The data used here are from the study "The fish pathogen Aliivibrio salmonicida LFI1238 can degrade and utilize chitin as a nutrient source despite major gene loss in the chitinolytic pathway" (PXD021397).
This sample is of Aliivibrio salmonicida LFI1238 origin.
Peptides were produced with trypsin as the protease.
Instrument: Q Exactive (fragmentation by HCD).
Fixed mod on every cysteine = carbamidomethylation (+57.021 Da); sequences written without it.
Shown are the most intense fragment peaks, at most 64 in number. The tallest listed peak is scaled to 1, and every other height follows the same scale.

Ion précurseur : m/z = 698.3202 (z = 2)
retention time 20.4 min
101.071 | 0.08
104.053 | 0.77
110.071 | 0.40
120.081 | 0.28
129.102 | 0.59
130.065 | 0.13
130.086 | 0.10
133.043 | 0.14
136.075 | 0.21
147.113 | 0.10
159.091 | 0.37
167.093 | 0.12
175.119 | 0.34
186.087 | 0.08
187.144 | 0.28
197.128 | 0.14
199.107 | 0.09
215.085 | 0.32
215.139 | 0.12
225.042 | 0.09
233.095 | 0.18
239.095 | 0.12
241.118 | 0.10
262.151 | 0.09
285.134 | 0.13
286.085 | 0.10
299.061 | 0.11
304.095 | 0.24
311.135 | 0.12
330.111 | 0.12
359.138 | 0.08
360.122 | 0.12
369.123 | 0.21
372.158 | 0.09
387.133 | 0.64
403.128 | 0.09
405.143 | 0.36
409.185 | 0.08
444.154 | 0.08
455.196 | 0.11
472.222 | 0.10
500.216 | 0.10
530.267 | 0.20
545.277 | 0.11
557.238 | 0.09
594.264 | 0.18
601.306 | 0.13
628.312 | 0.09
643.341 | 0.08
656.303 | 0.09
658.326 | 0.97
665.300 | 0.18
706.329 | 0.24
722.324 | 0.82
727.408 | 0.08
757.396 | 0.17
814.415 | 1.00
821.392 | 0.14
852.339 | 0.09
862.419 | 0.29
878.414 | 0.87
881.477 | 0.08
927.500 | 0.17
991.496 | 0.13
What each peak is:
175.119,y1
262.151,y2
409.185,y3
594.264,y5
665.300,y6
722.324,y7
821.392,y8
878.414,y9
991.496,y10
304.095,b3
405.143,b4
530.267,y5-CH4SO
601.306,y6-CH4SO
658.326,y7-CH4SO
757.396,y8-CH4SO
814.415,y9-CH4SO
927.500,y10-CH4SO
286.085,b3-H2O
387.133,b4-H2O
500.216,b5-H2O
557.238,b6-H2O
656.303,b7-H2O
186.087,internal GAG
101.071,Imm-Q
104.053,Imm-M
Best hit: GDMTIGVGAGQM[Oxidation]SR (firm)
Calculated monoisotopic mass: 1394.6282 Da; Precursor error: -1.7 ppm; Intensity explained: 56%; Backbone bonds with an ion: 10 of 13; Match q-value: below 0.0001; Species: Aliivibrio salmonicida